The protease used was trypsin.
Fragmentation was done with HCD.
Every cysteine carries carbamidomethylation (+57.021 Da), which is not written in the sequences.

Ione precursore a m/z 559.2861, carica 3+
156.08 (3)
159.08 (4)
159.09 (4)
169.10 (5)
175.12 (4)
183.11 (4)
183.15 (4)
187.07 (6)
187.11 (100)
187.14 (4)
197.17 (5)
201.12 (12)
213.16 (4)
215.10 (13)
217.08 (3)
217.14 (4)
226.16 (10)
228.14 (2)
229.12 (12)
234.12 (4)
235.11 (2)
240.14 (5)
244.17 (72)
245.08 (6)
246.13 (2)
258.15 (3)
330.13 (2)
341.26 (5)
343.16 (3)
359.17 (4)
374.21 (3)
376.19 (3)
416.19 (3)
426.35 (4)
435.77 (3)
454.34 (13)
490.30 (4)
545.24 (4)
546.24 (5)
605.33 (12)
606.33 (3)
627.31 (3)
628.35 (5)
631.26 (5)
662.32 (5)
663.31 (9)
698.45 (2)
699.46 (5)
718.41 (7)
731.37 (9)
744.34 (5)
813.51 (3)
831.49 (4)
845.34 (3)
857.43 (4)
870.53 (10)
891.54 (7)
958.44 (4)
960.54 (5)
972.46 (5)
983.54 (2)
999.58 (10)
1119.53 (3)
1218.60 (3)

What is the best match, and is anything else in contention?
1) DVDEEKELLDFVPK (99%)

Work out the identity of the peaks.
{"187.11": "a2", "244.17": "y2", "215.10": "b2", "229.12": "internal LD", "605.33": "y5", "201.12": "internal LD-CO", "226.16": "y2-H2O", "731.37": "y12^2+", "718.41": "y6", "245.08": "internal DE", "240.14": "internal EK-H2O", "960.54": "y8", "958.44": "b8", "831.49": "y7", "490.30": "y4", "258.15": "internal EK", "845.34": "b7", "217.08": "internal DE-CO", "376.19": "internal LDF", "330.13": "b3"}

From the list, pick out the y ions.
y2, y4, y5, y6, y7, y8 and y12.

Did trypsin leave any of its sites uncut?
It contains 1, located after K6.